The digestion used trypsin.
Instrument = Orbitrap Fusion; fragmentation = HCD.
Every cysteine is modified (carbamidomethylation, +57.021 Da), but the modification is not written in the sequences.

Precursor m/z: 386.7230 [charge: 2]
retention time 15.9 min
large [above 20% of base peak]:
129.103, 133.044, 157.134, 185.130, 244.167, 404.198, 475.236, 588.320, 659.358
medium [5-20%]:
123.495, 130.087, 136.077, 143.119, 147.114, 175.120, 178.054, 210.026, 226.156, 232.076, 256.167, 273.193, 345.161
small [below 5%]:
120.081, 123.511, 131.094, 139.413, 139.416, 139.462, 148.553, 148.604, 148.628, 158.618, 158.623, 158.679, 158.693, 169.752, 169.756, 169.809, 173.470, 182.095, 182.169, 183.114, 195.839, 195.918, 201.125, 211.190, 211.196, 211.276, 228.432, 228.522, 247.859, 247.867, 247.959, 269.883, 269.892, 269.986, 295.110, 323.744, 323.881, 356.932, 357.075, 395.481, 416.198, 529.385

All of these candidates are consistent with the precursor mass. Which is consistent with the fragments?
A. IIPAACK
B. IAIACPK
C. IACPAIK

B; IAIACPK. Matched b and y ions by option: 2 for A, 7 for B and 5 for C.

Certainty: 99%
Peak annotations: y1-H2O (129.103); y1-NH3 (130.087); Imm-C(cam) (133.044); y1 (147.114); a2 (157.134); b2 (185.130); y2-H2O (226.156); int AC (232.076); y2 (244.167); int AIA (256.167); int IAC (345.161); y3 (404.198); int AIAC (416.198); y4 (475.236); y5 (588.320); y6 (659.358)